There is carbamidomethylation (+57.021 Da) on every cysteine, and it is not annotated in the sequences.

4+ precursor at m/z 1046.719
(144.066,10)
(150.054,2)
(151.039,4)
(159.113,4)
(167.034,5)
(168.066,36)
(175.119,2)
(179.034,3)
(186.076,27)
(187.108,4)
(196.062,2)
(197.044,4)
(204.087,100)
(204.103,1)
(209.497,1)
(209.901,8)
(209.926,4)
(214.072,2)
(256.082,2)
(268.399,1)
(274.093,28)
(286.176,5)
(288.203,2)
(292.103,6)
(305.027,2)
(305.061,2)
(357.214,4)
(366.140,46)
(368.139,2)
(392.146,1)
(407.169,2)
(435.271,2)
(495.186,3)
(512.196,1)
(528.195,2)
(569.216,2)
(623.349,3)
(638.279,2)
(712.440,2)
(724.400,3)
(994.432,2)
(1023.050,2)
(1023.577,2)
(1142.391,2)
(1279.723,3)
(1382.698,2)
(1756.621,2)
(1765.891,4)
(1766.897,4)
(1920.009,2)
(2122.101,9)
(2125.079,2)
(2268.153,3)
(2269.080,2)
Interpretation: SVVAPATDGGLN[Glycan:HexNAc5Hex5Fuc1NeuAc1]LTSTFLR at M+2 - good
Mods: an N-glycan of composition HexNAc5Hex5Fuc1NeuAc1 on N12
Elemental formula: C171H281N29O90
Calculated mass: 4180.8303 Da
Bonds covered: 8 of 18
Neutral mass: 4182.847 Da (M+2 peak)
Fragment ions:
(144.066,10) (ox HexNAc fragment)
(150.054,2) (unassigned)
(151.039,4) (unassigned)
(159.113,4) (a2)
(167.034,5) (unassigned)
(168.066,36) (ox HexNAc-2H2O)
(175.119,2) (y1)
(179.034,3) (unassigned)
(186.076,27) (ox HexNAc-H2O)
(187.108,4) (b2)
(196.062,2) (unassigned)
(197.044,4) (unassigned)
(204.087,100) (ox HexNAc)
(204.103,1) (unassigned)
(209.497,1) (unassigned)
(209.901,8) (unassigned)
(209.926,4) (unassigned)
(214.072,2) (unassigned)
(256.082,2) (unassigned)
(268.399,1) (unassigned)
(274.093,28) (ox NeuAc-H2O)
(286.176,5) (b3)
(288.203,2) (y2)
(292.103,6) (ox NeuAc)
(305.027,2) (unassigned)
(305.061,2) (unassigned)
(357.214,4) (b4)
(366.140,46) (ox HexHexNAc)
(368.139,2) (unassigned)
(392.146,1) (unassigned)
(407.169,2) (unassigned)
(435.271,2) (y3)
(495.186,3) (unassigned)
(512.196,1) (ox HexHexNAcFuc)
(528.195,2) (ox Hex2HexNAc)
(569.216,2) (unassigned)
(623.349,3) (y5)
(638.279,2) (unassigned)
(712.440,2) (unassigned)
(724.400,3) (y6)
(994.432,2) (unassigned)
(1023.050,2) (unassigned)
(1023.577,2) (unassigned)
(1142.391,2) (unassigned)
(1279.723,3) (unassigned)
(1382.698,2) (unassigned)
(1756.621,2) (unassigned)
(1765.891,4) (unassigned)
(1766.897,4) (unassigned)
(1920.009,2) (unassigned)
(2122.101,9) (Y1)
(2125.079,2) (unassigned)
(2268.153,3) (Y1+Fuc)
(2269.080,2) (unassigned)

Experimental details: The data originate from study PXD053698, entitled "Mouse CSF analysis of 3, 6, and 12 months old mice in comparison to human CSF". The study covers Homo sapiens and Mus musculus. Sample conditions: clinical group: no history of neurological disease; material: cerebrospinal fluid. Proteolytic enzyme: trypsin. The instrument in this experiment was Q Exactive; ions were fragmented by HCD.